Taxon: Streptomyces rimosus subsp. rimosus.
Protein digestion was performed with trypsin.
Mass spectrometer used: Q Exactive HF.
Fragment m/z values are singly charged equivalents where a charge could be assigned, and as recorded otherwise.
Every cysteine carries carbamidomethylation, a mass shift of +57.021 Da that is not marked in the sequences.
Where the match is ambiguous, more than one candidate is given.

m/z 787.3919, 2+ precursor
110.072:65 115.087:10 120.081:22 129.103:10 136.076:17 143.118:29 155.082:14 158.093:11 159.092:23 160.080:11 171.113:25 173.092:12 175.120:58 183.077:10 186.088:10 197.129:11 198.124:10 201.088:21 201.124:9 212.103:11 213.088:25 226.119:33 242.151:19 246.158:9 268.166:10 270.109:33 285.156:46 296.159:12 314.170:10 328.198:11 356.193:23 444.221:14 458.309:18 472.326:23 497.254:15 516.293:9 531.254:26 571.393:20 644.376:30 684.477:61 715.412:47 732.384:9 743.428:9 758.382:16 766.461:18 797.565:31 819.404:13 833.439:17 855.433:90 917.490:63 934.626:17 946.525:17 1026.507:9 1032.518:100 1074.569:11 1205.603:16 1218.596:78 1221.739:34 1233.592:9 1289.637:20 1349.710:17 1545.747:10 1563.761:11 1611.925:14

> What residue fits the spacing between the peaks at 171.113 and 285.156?
The difference is 114.043, which corresponds to asparagine (N), residue mass 114.043.

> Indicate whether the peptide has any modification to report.
No modifications to list.

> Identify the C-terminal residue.
Residue: arginine (R).

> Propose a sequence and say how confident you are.
GLNAWDMAAGDLIAR, probability 99%

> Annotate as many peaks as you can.
1032.518 (y10) | 1218.596 (y11) | 917.490 (y9) | 175.120 (y1) | 715.412 (y7) | 285.156 (b3) | 644.376 (y6) | 143.118 (a2) | 171.113 (b2) | 472.326 (y4) | 356.193 (b4) | 159.092 (Imm-W) | 1289.637 (y12) | 328.198 (a4) | 158.093 (y1-NH3) | 246.158 (y2)

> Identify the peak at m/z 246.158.
The peak at m/z 246.158 is assigned to y2, which represents the last 2 residues (AR), charge 1+.